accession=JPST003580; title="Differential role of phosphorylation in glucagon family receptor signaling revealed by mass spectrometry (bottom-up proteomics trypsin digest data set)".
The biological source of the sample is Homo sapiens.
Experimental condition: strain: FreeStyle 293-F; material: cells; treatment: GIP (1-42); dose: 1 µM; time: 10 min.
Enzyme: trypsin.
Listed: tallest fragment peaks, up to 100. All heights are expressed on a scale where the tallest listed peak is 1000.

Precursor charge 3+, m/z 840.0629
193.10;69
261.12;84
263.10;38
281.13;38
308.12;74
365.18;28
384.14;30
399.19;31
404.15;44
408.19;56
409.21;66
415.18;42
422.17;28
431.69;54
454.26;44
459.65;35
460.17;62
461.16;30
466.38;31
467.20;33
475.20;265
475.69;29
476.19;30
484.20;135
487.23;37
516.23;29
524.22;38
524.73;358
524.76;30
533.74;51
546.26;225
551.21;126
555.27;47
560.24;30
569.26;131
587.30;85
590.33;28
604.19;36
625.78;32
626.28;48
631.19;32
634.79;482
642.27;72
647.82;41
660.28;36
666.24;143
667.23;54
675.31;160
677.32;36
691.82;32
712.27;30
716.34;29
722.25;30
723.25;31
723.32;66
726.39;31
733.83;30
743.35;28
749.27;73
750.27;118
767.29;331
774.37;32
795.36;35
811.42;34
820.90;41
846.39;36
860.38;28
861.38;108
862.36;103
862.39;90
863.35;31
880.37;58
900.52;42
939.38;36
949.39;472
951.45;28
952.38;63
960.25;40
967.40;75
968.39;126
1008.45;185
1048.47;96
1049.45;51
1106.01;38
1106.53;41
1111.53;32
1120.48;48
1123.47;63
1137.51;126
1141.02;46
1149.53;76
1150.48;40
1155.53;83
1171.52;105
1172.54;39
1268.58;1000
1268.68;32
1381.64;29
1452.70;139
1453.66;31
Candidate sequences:
1. (+57.02)-YSNEDTLSVALPYFWEHFDK - fairly confident
Monoisotopic mass: 2517.1489 Da
Error: +7.1 ppm
Explained intensity: 59%
Cleavages seen: 17 of 19
Protein's organism: Homo sapiens
Residues whose order the peaks leave open: F18-K20
Assignments:
1268.58: y9+
634.79: y9++
949.39: b8-H2O+
767.29: b6+
546.26: y4+
1008.45: y7+
675.31: y5+
666.24: b5+
1452.70: y11+
551.21: b4+
1137.51: b10+
861.38: y6+
1171.52: y8+
862.36: b7-H2O+
1048.47: b9-H2O+
261.12: internal PY
1149.53: y19++
967.40: b8+
308.12: b2+
749.27: b6-H2O+
193.10: a1+
409.21: y3+
460.17: internal NEDT
880.37: b7+
408.19: internal PYF
1049.45: b9-NH3+
626.28: y9-NH3++
1120.48: b10-NH3+
1141.02: y19-NH3++
404.15: b3-H2O+
1106.01: y18++
263.10: internal FD
625.78: y9-H2O++
863.35: b7-NH3+
1381.64: y10+
422.17: b3+